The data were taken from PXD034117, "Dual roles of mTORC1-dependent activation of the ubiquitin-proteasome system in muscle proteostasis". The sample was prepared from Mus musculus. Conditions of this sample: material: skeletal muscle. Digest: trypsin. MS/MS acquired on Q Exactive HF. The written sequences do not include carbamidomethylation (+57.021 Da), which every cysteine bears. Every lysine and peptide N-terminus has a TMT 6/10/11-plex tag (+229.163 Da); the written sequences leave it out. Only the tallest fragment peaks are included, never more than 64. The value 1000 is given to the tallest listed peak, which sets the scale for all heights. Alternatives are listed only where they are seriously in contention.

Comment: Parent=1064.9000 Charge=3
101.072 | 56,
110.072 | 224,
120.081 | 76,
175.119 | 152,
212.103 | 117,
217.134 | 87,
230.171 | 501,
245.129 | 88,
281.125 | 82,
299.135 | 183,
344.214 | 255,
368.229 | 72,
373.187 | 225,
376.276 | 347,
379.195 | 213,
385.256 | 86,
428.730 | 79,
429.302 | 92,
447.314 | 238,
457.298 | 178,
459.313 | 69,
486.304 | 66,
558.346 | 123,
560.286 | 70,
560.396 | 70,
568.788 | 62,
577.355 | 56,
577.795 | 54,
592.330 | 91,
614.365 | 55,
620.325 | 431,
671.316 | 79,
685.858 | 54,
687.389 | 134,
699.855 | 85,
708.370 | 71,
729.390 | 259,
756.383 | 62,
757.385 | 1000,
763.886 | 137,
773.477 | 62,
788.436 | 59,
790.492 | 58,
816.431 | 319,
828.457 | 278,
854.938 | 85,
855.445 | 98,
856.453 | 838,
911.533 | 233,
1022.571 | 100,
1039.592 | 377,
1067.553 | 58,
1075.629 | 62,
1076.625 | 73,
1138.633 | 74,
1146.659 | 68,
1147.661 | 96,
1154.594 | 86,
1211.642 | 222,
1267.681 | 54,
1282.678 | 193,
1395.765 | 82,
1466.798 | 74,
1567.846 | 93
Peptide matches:
- FGGEHVPNSPFQVTALAGDQPTVQTPLR [0.99]
Elemental formula: C140[13C]4H223N38[15N]O43
Theoretical neutral mass: 3191.6567 Da
Mass error: +6.7 ppm
Matched intensity: 72%
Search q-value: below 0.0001
Protein: Filamin-A (Flna, Q8BTM8)
Species: Mus musculus
Order taken from the database: F1-E4, P7-N8, P10-F11, G18-D19, P21-V23, P26-L27
Fragment annotation:
175.12	y1
385.26	y3
486.30	y4
614.37	y5
911.53	y8
1039.59	y9
1211.64	y11
1282.68	y12
1395.77	y13
1466.80	y14
1567.85	y15
620.33	b4
757.39	b5
379.20	b5²⁺
856.45	b6
428.73	b6²⁺
1067.55	b8
577.80	b9²⁺
699.86	b11²⁺
763.89	b12²⁺
368.23	y3-NH3
1022.57	y9-NH3
568.79	b9-H2O²⁺
854.94	b14-H2O²⁺
592.33	a4
729.39	a5
828.46	a6
212.10	int PN
217.13	int PF-CO
245.13	int PF
281.13	int PNS-H2O
299.14	int PNS
373.19	int PFQ
671.32	int PNSPFQ
101.07	immonium Q
110.07	immonium H
120.08	immonium F
230.17	intact tag
855.45	b14-H2O²⁺ isotope